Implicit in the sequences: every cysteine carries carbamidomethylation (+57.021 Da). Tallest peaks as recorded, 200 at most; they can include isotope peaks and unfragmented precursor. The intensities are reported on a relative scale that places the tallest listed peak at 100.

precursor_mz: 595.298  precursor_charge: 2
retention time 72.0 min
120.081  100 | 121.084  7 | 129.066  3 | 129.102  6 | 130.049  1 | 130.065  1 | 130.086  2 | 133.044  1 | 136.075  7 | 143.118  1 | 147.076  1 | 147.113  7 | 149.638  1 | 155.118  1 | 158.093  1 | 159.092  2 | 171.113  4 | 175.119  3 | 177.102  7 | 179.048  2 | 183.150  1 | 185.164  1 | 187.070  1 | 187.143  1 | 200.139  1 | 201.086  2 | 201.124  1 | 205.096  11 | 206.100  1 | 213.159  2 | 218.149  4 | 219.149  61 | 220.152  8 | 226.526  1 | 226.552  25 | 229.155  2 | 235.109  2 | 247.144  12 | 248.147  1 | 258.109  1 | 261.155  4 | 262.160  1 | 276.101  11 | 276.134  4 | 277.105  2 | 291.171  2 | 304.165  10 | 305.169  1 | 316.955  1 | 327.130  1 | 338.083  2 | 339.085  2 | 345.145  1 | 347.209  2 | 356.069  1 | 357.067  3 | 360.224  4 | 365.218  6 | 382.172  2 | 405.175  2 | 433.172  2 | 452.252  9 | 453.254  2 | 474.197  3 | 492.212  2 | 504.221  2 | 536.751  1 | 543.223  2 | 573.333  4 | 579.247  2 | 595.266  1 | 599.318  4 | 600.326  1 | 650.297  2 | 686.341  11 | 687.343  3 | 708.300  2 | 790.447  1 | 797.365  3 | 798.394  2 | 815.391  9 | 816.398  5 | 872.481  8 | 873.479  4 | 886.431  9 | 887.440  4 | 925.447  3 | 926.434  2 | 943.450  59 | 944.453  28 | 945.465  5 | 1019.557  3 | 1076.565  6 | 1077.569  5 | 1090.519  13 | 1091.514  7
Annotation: immonium F (120.081), immonium F isotope (121.084), internal GA (129.066), y1-H2O+ (129.102), y1-NH3+ (130.086), y1+ (147.113), internal FG-CO (177.102), y2-H2O+ (200.139), internal AE (201.086), y2-NH3+ (201.124), internal FG (205.096), internal FG isotope (206.100), y2+ (218.149), a2+ (219.149), a2+ isotope (220.152), internal SF (235.109), b2+ (247.144), b2+ isotope (248.147), internal GAE (258.109), internal FGA (276.134), b3+ (304.165), b3+ isotope (305.169), y3-H2O+ (347.209), y3+ (365.218), internal FGAE (405.175), y4+ (452.252), y4+ isotope (453.254), y5+ (599.318), y5+ isotope (600.326), y7+ (815.391), y7+ isotope (816.398), y8+ (886.431), y8+ isotope (887.440), y9-H2O+ (925.447), y9+ (943.450), y9+ isotope (944.453), y10+ (1090.519), y10+ isotope (1091.514)
Possible peptides:
1. VFGAESFSFAK - almost certain
Modifications: none; Chemical formula: C57H80N12O16; Backbone bonds with an ion: 9 of 10; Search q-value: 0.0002; Protein's organism: Fervidobacterium changbaicum; Measured neutral mass: 1188.581 Da; Order taken from the database: E5-S6

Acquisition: Material from Fervidobacterium changbaicum was analysed. Conditions of this sample: strain: CBS-1; genome: CP026721. Peptides were generated by digestion with trypsin. Data acquired on Orbitrap Exploris 480.